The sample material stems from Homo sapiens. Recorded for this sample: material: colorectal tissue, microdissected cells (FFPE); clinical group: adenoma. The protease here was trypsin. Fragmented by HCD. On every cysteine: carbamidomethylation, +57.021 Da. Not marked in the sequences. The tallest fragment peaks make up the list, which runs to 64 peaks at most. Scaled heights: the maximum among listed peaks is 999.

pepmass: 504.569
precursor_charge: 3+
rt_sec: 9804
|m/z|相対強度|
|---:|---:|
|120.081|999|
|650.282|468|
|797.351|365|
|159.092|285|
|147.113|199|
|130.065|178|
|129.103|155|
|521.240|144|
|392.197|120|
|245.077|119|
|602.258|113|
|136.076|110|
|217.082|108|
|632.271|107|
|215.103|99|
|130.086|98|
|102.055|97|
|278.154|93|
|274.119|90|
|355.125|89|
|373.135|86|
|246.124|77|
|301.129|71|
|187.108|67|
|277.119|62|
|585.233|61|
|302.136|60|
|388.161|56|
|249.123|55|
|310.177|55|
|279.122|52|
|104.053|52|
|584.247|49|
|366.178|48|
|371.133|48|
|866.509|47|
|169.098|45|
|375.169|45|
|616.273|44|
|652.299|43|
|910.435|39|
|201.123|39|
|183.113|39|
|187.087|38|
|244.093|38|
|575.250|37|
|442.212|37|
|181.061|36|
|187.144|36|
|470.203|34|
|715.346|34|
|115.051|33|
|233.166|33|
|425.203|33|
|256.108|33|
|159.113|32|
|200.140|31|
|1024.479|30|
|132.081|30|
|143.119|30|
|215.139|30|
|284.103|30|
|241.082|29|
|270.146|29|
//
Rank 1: VDSWNLFEENMK
Probability correct: 0.99
PTMs: none
Bonds covered: 10 of 11
From protein: Protein prune homolog 2 (PRUNE2, Q8WUY3)
Species: Homo sapiens
Observed mass: 1510.685 Da
Order taken from the database: V1-D2
Peak assignments: 147.113 y1 | 278.154 y2 | 392.197 y3 | 521.240 y4 | 650.282 y5 | 797.351 y6 | 910.435 y7 | 1024.479 y8 | 215.103 b2 | 302.136 b3 | 602.258 b5 | 715.346 b6 | 129.103 y1-H2O | 130.086 y1-NH3 | 375.169 y3-NH3 | 632.271 y5-H2O | 470.203 b4-H2O | 584.247 b5-H2O | 585.233 b5-NH3 | 187.108 a2 | 244.093 internal EN | 246.124 internal SW-CO | 249.123 internal FE-CO | 256.108 internal SW-H2O | 274.119 internal SW | 277.119 internal FE | 301.129 internal WN | 355.125 internal EEN-H2O | 373.135 internal EEN | 388.161 internal SWN | 102.055 imm E | 104.053 imm M | 120.081 imm F | 159.092 imm W